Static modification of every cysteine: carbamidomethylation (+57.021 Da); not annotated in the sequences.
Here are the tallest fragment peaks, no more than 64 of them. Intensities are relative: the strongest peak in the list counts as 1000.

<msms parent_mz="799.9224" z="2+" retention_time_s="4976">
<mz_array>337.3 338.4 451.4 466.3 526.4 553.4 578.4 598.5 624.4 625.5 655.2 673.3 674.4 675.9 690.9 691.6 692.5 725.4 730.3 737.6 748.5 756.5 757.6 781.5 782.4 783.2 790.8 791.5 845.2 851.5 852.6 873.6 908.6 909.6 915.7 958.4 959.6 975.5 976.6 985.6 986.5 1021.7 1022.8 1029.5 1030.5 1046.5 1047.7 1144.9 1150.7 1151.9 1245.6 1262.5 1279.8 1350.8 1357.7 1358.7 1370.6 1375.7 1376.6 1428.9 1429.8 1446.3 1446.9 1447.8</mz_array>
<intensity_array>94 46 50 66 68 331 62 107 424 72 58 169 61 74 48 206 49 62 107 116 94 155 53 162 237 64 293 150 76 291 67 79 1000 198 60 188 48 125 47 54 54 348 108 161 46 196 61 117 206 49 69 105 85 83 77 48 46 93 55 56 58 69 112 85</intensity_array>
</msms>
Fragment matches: 337.3: y3, 466.3: y4, 553.4: y5, 578.4: b5, 624.4: y6, 625.5: y6 M+1, 673.3: b6-H2O, 674.4: b6-H2O M+1, 675.9: y13++, 691.6: b6, 692.5: b6 M+1, 730.3: b7-H2O, 737.6: y7, 748.5: b7, 790.8: parent-H2O++, 851.5: y8, 852.6: y8 M+1, 908.6: y9, 909.6: y9 M+1, 958.4: b9-NH3, 959.6: b9-NH3 M+1, 975.5: b9, 976.6: b9 M+1, 1021.7: y10, 1022.8: y10 M+1, 1029.5: b10-NH3, 1030.5: b10-NH3 M+1, 1046.5: b10, 1150.7: y11, 1151.9: y11 M+1, 1245.6: b12-NH3, 1262.5: b12, 1279.8: y12, 1350.8: y13, 1357.7: b13-H2O, 1375.7: b13, 1376.6: b13 M+1, 1428.9: b14-H2O, 1429.8: b14-NH3, 1446.9: b14, 1447.8: b14 M+1
Proposed peptide: FTAEELGNIASELAK[Label:13C(6)], probability 99%
Calculated mass: 1597.8295 Da
Matched intensity: 76%
Bonds covered: 13 of 14
Protein's organism: Mus musculus
Stretches of unproven order: F1-T2

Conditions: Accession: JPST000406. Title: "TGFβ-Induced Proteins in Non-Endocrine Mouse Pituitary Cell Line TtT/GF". Material from Mus musculus was analysed. Sample details: strain: TtT/GF; material: cultured cells; silac mix: vehicle (light) and SB431542 TGFβ receptor I inhibitor (heavy); fraction: fraction 3. Proteins were proteolysed with trypsin. Mass spectrometer used: LTQ Orbitrap. Fragment tolerance: 0.5 m/z.